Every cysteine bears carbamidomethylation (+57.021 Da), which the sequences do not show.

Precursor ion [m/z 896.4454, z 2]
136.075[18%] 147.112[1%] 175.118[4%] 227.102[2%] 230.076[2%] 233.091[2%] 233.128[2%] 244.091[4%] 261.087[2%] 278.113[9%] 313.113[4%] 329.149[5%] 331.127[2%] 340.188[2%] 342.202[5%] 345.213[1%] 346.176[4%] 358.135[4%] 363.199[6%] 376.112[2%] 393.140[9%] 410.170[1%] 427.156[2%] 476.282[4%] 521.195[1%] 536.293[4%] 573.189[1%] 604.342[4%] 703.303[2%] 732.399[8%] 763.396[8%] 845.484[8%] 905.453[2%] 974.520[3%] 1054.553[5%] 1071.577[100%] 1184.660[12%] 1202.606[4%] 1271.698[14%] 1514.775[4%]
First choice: YNDQSLPEIQQLSTR
Confidence: near certain, 99%
Intensity explained: 87%
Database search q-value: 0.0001
Organism: Toxoplasma gondii
Observed mass: 1790.876 Da
Interpreted peaks:
136.075[18%][immonium Y] 147.112[1%][n/a] 175.118[4%][y1] 227.102[2%][int(PE)] 230.076[2%][int(ND)] 233.091[2%][n/a] 233.128[2%][n/a] 244.091[4%][int(DQ)] 261.087[2%][b2-NH3] 278.113[9%][b2] 313.113[4%][int(DQS-H2O)] 329.149[5%][n/a] 331.127[2%][int(DQS)] 340.188[2%][int(LPE)] 342.202[5%][n/a] 345.213[1%][n/a] 346.176[4%][y3-NH3] 358.135[4%][int(NDQ)] 363.199[6%][y3] 376.112[2%][b3-NH3] 393.140[9%][b3] 410.170[1%][n/a] 427.156[2%][n/a] 476.282[4%][y4] 521.195[1%][b4] 536.293[4%][y9^2] 573.189[1%][n/a] 604.342[4%][y5] 703.303[2%][b6-H2O] 732.399[8%][y6] 763.396[8%][n/a] 845.484[8%][y7] 905.453[2%][n/a] 974.520[3%][y8] 1054.553[5%][y9-NH3] 1071.577[100%][y9] 1184.660[12%][y10] 1202.606[4%][n/a] 1271.698[14%][y11] 1514.775[4%][y13]

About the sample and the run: The sample derives from Toxoplasma gondii GT1. Digestion enzyme: trypsin. The data come from Q Exactive Plus.